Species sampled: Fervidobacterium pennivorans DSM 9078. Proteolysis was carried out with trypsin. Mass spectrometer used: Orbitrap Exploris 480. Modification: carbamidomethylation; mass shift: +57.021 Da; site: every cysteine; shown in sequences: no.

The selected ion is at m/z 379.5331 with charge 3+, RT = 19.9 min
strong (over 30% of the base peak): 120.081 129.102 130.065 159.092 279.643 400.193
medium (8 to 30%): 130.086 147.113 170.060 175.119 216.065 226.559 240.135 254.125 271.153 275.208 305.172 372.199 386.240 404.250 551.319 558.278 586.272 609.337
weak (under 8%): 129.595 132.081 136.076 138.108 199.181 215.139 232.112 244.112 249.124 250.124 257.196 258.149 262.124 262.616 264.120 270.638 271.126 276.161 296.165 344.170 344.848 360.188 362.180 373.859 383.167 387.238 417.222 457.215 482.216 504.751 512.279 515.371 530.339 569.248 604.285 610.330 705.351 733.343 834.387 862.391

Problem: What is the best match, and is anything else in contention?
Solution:
1) NREWFEKK	0.99

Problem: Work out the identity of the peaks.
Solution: 120.081 -> immonium F | 129.102 -> y(1)-H2O | 129.595 -> y(2)-NH3^2 | 130.086 -> y(1)-NH3 | 138.108 -> y(2)^2 | 147.113 -> y(1) | 159.092 -> immonium W | 254.125 -> b(2)-NH3 | 257.196 -> y(2)-H2O | 271.153 -> b(2) | 275.208 -> y(2) | 276.161 -> y(4)^2 | 372.199 -> a(3) | 373.859 -> precursor-NH3^3 | 383.167 -> b(3)-NH3 | 386.240 -> y(3)-H2O | 400.193 -> b(3) | 404.250 -> y(3) | 551.319 -> y(4) | 558.278 -> a(4) | 569.248 -> b(4)-NH3 | 586.272 -> b(4) | 705.351 -> a(5) | 733.343 -> b(5) | 834.387 -> a(6) | 862.391 -> b(6)